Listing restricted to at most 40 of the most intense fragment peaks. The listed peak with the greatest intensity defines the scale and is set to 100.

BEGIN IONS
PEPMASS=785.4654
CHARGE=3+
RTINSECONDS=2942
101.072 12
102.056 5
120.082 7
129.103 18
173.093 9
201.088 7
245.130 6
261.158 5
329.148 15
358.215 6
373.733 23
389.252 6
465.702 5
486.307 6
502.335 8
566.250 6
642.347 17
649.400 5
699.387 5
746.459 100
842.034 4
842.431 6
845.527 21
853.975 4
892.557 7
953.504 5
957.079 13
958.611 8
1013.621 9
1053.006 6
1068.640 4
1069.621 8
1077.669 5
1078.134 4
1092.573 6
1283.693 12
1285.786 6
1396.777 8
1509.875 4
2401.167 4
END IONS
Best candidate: AEQLETGLKVVDLLVPFLKGGK
Assignment confidence: 99%
Explained intensity: 88%
Bond coverage: 15 of 21
Ion assignments:
mz,ion
101.072,imm. Q
102.056,imm. E
120.082,imm. F
129.103,y1-H2O
173.093,a2
201.088,b2
245.130,int(PF)
261.158,y3
329.148,b3
358.215,int(PFL)
373.733,y7++
389.252,y4
486.307,int(PFLK)
502.335,y5
642.347,b12++
649.400,y6
746.459,y7
842.034,y16++
842.431,b8
845.527,y8
892.557,y17++
953.504,b9-NH3
957.079,y18++
958.611,y9
1013.621,y19++
1068.640,y20-H2O++
1077.669,y20++
1283.693,b12
1285.786,y12
1396.777,b13
1509.875,b14

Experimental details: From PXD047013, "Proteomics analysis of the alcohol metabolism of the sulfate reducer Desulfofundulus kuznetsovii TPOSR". Organism(s): Desulfofundulus sp. TPOSR. Sample details: strain: TPOSR (DSM 110707); genome: GCF_011393055.1; material: cells; treatment: lactate (20 mM) as electron donor; time: mid-exponential phase. The proteins underwent trypsin digestion. For these measurements the instrument was Orbitrap Exploris 480 and fragmentation was done by HCD.